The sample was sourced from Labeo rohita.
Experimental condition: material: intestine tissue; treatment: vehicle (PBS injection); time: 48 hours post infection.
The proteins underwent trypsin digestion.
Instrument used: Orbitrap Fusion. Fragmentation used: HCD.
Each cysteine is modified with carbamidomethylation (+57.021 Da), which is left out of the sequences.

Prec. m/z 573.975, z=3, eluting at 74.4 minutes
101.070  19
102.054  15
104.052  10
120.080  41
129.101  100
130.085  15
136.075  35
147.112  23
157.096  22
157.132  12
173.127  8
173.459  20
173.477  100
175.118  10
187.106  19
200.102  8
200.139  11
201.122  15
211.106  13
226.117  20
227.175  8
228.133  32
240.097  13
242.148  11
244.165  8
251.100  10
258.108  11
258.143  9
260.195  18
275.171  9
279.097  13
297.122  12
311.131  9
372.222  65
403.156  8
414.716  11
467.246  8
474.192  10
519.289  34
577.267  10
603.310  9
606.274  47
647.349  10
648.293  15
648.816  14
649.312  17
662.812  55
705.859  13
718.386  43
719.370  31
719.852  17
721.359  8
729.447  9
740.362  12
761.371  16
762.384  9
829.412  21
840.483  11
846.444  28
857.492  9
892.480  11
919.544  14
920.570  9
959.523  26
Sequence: GVEQYAILQAQFPQK - 99%
Chemical formula: C79H122N20O23 | Calculated mass: 1718.8992 Da | Explained intensity: 49% | Bonds covered: 11 of 14 | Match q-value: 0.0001 | Protein: Complement C3-like protein (ROHU_028929, A0A498M2X6) | Neutral mass: 1718.903 Da | Order not shown by the fragments: G1-V2, E3-Y5
Explained peaks:
y1: 147.11
y2: 275.17
y3: 372.22
y4: 519.29
y5: 647.35
y6: 718.39
y7: 846.44
y8: 959.52
b2: 157.10
b5: 577.27
b6: 648.29
b7: 761.37
y1-NH3: 130.09
y7-NH3: 829.41
a2: 129.10
a3: 258.14
int QA: 200.10
int PQ: 226.12
int IL: 227.18
int EQ-H2O: 240.10
int LQ: 242.15
int EQ: 258.11
imm Q: 101.07
imm E: 102.05
imm F: 120.08
imm Y: 136.08